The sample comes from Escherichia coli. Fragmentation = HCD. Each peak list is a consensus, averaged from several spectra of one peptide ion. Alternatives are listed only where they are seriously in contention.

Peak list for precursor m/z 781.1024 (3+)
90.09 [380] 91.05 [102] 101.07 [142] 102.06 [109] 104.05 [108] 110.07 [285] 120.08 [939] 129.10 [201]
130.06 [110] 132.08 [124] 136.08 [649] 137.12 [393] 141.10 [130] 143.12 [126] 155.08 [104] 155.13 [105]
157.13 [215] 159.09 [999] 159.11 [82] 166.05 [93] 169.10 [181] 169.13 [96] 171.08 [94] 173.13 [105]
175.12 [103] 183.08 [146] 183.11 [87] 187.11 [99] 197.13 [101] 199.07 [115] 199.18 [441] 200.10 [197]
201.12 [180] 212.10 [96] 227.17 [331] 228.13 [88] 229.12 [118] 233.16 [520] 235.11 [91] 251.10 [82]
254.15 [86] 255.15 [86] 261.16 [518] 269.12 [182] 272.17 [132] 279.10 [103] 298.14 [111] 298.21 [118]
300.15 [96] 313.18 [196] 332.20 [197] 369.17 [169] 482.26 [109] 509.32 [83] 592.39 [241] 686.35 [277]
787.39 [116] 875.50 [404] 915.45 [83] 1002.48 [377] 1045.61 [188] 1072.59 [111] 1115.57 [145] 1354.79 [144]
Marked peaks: 104.05 imm(M) | 110.07 imm(H) | 137.12 y1-H2O | 155.13 y1 | 199.18 a2 | 227.17 b2 | 298.21 b3 | 509.32 y5 | 1072.59 y10
Match: LIAIDMDGTLLLPDHTISPAVK[Label:13C(6)15N(2)]
Estimated probability: 60%